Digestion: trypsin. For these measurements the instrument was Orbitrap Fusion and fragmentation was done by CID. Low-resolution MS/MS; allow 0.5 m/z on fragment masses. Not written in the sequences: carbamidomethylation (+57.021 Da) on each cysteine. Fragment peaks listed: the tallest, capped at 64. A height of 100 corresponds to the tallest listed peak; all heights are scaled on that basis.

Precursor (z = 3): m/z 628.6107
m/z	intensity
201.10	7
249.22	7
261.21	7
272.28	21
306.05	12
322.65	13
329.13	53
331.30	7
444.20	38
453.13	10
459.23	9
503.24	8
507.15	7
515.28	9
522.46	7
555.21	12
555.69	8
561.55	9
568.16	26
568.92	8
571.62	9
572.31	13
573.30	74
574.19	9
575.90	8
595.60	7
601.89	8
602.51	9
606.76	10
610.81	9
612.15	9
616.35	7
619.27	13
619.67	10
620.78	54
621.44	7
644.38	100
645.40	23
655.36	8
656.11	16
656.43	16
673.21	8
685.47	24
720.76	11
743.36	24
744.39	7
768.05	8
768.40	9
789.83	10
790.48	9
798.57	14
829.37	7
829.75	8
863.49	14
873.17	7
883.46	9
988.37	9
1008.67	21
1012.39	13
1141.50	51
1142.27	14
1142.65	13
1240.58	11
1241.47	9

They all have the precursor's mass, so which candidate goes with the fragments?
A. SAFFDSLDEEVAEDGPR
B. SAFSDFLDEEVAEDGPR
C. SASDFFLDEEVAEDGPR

Answer: A

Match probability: 99%
Assignments:
m/z 272.28: y2
m/z 329.13: y3
m/z 444.20: y4
m/z 573.30: y5
m/z 644.38: y6
m/z 322.65: y6++
m/z 743.36: y7
m/z 789.83: y14++
m/z 863.49: y15++
m/z 306.05: b3
m/z 453.13: b4
m/z 568.16: b5
m/z 655.36: b6
m/z 768.40: b7
m/z 883.46: b8
m/z 1012.39: b9
m/z 1141.50: b10
m/z 571.62: b10++
m/z 1240.58: b11
m/z 620.78: b11++
m/z 656.43: b12++
m/z 720.76: b13++
m/z 555.21: y5-H2O
m/z 574.19: y5 iso1
m/z 645.40: y6 iso1
m/z 744.39: y7 iso1
m/z 1241.47: b11 iso1